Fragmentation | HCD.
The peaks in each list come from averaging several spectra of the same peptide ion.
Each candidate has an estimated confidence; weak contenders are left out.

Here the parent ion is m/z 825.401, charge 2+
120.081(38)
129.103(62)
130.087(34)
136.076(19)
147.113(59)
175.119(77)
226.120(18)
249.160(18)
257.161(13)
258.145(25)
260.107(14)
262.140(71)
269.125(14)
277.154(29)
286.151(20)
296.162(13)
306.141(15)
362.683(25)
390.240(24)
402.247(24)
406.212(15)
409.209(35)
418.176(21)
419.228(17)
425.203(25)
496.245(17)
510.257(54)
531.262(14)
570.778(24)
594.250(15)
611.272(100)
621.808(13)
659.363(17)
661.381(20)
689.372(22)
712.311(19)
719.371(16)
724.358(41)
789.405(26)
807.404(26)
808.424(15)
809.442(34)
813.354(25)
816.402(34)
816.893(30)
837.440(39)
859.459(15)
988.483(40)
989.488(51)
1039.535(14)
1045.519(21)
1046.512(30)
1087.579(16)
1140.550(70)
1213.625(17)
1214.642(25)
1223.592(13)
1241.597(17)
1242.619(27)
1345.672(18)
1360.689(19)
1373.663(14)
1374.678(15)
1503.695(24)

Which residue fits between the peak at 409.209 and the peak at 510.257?
The step is 101.048; threonine (T) has residue mass 101.048 and matches it.

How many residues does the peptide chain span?
A total of 14 residues.

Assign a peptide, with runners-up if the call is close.
RAMHDIITSDTFDK
How sure: firm

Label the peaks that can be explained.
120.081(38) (F immonium)
129.103(62) (y1-H2O)
130.087(34) (y1-NH3)
136.076(19) (n/a)
147.113(59) (y1)
175.119(77) (n/a)
226.120(18) (n/a)
249.160(18) (n/a)
257.161(13) (n/a)
258.145(25) (n/a)
260.107(14) (n/a)
262.140(71) (y2)
269.125(14) (n/a)
277.154(29) (n/a)
286.151(20) (n/a)
296.162(13) (n/a)
306.141(15) (n/a)
362.683(25) (n/a)
390.240(24) (n/a)
402.247(24) (n/a)
406.212(15) (n/a)
409.209(35) (y3)
418.176(21) (n/a)
419.228(17) (b7^2)
425.203(25) (n/a)
496.245(17) (b4)
510.257(54) (y4)
531.262(14) (n/a)
570.778(24) (b10^2)
594.250(15) (b5-NH3)
611.272(100) (b5)
621.808(13) (n/a)
659.363(17) (n/a)
661.381(20) (n/a)
689.372(22) (n/a)
712.311(19) (y6)
719.371(16) (n/a)
724.358(41) (b6)
789.405(26) (n/a)
807.404(26) (n/a)
808.424(15) (n/a)
809.442(34) (a7)
813.354(25) (y7)
816.402(34) (p-H2O^2)
816.893(30) (p-NH3^2)
837.440(39) (b7)
859.459(15) (n/a)
988.483(40) (n/a)
989.488(51) (n/a)
1039.535(14) (y9)
1045.519(21) (n/a)
1046.512(30) (n/a)
1087.579(16) (n/a)
1140.550(70) (b10)
1213.625(17) (n/a)
1214.642(25) (n/a)
1223.592(13) (b11-H2O)
1241.597(17) (b11)
1242.619(27) (n/a)
1345.672(18) (n/a)
1360.689(19) (n/a)
1373.663(14) (n/a)
1374.678(15) (n/a)
1503.695(24) (b13)

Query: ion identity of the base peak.
It is b5 at m/z 611.272: the first 5 residues (RAMHD), charge 1+.